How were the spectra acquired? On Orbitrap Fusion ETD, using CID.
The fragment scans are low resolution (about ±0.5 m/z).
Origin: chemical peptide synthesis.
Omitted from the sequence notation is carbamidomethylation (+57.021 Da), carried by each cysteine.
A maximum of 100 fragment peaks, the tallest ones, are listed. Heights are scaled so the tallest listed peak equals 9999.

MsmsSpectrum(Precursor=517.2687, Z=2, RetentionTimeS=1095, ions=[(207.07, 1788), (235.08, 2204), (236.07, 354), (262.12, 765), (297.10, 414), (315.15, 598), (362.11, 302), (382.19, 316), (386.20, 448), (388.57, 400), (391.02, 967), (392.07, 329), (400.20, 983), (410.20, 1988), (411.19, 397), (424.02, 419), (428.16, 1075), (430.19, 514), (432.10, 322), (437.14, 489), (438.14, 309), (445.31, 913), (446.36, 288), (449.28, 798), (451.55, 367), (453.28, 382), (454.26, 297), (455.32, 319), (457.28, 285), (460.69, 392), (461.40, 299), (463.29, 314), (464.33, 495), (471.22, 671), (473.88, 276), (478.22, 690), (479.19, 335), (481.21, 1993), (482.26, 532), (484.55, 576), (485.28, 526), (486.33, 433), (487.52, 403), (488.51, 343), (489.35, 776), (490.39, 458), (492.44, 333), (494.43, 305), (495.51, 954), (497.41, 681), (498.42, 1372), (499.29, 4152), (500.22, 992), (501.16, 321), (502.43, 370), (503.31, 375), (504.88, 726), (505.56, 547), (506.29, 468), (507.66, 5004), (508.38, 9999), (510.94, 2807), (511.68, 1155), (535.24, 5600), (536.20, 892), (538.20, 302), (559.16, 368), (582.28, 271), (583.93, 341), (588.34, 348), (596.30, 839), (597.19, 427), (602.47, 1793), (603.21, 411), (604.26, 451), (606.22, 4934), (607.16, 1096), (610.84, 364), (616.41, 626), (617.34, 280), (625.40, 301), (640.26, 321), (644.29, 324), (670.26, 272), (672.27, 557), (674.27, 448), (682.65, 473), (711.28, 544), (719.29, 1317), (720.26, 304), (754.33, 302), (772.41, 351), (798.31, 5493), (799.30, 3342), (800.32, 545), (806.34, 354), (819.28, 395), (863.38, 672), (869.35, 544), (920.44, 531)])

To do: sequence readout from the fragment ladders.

The 2+ precursor at m/z 517.2687 corresponds to a neutral mass of 1032.523 Da.

y series, reading in from the C-terminus, initial value water plus a proton (19.018):
y2 262.12: +243.10 = a gap that fits D + K/Q, or E + N, or G + W, or R + S (order open)
y3 391.02: +128.90 = E
y4 478.22: +87.20 = S
y5 535.24: +57.02 = G
y6 606.22: +70.98 = A
y7 719.29: +113.07 = L/I
y8 806.34: +87.05 = S
y9 863.38: +57.04 = G
y10 920.44: +57.06 = G
From the final y ion to the full peptide (MH+): 113.09 = L/I

b ladder, read from the N-terminal end, beginning with a proton (1.007):
b ion 315.15: +314.14 = a gap that fits K/Q + W (order open)
b ion 428.16: +113.01 = L/I
b ion 499.29: +71.13 = A
b ion 772.41: +273.12 = a gap that fits C(+57.02) + L/I, or S + W (order open)
Gap from the last b ion to MH+ - H2O: 243.11 = a gap that fits D + K/Q, or E + N, or G + W, or R + S (order open)

Sequence with mass gaps: LGGSLAGSE[243.10 Da]. Read L as L or I.

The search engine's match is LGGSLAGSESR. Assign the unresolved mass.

243.10 Da is SR, whose residues add up to 243.133.
Whole peptide: calculated 1032.520 Da, measured 1032.523.

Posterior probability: 99%
Assignments: {"262.12": "y2", "297.10": "b4-H2O", "315.15": "b4", "391.02": "y3", "392.07": "y3 13C", "400.20": "a5", "410.20": "b5-H2O", "411.19": "b5-H2O 13C", "428.16": "b5", "478.22": "y4", "481.21": "b6-H2O", "482.26": "b6-H2O 13C", "499.29": "b6", "500.22": "b6 13C", "508.38": "precursor-H2O^2", "535.24": "y5", "536.20": "y5 13C", "538.20": "b7-H2O", "606.22": "y6", "607.16": "y6 13C", "719.29": "y7", "720.26": "y7 13C", "754.33": "b9-H2O", "772.41": "b9", "806.34": "y8", "863.38": "y9", "920.44": "y10"}